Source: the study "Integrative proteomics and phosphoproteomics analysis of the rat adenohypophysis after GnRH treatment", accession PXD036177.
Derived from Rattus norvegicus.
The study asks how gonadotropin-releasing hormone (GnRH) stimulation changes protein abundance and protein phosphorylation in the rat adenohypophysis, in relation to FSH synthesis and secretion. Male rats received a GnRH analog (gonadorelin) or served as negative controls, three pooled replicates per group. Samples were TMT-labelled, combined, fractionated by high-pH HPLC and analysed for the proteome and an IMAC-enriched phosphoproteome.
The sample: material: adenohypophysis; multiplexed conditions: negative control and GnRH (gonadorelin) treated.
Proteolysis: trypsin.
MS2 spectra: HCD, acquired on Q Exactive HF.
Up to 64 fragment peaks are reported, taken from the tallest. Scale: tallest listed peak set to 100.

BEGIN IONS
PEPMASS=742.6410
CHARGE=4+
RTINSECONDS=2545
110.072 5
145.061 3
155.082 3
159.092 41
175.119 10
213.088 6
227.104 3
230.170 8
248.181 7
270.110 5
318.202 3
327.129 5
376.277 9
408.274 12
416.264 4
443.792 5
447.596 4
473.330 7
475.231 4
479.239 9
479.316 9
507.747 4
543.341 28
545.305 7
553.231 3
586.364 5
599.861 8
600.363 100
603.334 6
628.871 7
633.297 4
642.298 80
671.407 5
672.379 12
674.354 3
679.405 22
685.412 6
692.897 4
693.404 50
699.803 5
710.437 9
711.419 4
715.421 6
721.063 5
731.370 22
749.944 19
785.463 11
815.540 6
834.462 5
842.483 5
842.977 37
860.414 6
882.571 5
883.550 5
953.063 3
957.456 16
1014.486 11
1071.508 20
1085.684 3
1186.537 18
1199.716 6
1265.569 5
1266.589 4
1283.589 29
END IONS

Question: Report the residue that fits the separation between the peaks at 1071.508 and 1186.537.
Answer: The observed gap, 115.029, agrees with the residue mass of asparagine (N) with deamidation, 115.027.

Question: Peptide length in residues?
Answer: 23 residues in total.

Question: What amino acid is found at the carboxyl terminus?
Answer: Arginine, symbol R.

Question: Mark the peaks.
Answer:
175.12  y(1)+
416.26  y(3)+
545.31  y(4)+
674.35  y(5)+
731.37  y(6)+
860.41  y(7)+
479.24  y(8)++
1014.49  y(9)+
507.75  y(9)++
1071.51  y(10)+
1186.54  y(11)+
1283.59  y(12)+
642.30  y(12)++
815.54  b(3)+
408.27  b(3)++
443.79  b(4)++
479.32  b(5)++
1085.68  b(6)+
543.34  b(6)++
1199.72  b(7)+
600.36  b(7)++
693.40  b(8)++
749.94  b(9)++
785.46  b(10)++
842.98  b(11)++
1265.57  y(12)-H2O+
633.30  y(12)-H2O++
834.46  b(11)-NH3++
155.08  GP internal
213.09  DP internal
227.10  PE internal
270.11  PN(deam)G internal
327.13  PN(deam)GG internal
553.23  PN(deam)GGPE internal
159.09  imm(W)
230.17  cleaved tag

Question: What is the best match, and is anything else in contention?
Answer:
1) (tmt)-K(tmt)IDAAQNWLADPN(deam)GGPEGEEQIR (confident)

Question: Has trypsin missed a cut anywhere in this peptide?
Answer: 1 altogether: after K1.

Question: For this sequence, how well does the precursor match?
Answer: Against the calculated m/z of 742.6358, the error is +7.0 ppm.

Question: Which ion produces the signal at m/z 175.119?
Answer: Peak m/z 175.119 -> y(1)+: the last residue (R), charge 1+.

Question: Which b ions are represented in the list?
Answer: b3, b4, b5, b6, b7, b8, b9, b10 and b11.